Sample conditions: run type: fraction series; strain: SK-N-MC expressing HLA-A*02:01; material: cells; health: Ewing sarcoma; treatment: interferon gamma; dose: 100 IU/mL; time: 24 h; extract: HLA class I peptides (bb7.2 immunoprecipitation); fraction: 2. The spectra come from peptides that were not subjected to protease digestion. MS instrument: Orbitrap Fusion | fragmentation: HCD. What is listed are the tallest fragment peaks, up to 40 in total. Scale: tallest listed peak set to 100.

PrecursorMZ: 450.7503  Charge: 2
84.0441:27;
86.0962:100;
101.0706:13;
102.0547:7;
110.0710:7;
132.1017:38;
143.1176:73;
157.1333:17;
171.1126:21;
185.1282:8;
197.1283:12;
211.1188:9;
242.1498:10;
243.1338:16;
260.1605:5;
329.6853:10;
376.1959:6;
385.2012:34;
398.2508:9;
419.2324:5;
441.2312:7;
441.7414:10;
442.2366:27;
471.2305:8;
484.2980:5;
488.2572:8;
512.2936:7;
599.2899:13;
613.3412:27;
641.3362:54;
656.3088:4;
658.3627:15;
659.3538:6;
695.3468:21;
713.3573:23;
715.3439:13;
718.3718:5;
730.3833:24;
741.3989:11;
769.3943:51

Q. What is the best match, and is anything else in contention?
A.
- GLARGGEQL, almost certain

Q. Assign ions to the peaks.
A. 84.04 immonium E-H2O | 86.10 immonium L/I | 101.07 immonium Q | 102.05 immonium E | 132.10 y1 | 143.12 a2 | 157.13 internal LA-CO | 171.11 b2 | 185.13 internal LA | 242.15 b3 | 243.13 y2-NH3 | 260.16 y2 | 376.20 b8-H2O^2 | 385.20 b8^2 | 398.25 b4 | 441.74 parent-H2O^2 | 442.24 parent-NH3^2 | 484.30 a6 | 512.29 b6 | 613.34 a7 | 641.34 b7 | 713.36 y7-NH3 | 730.38 y7 | 741.40 a8 | 769.39 b8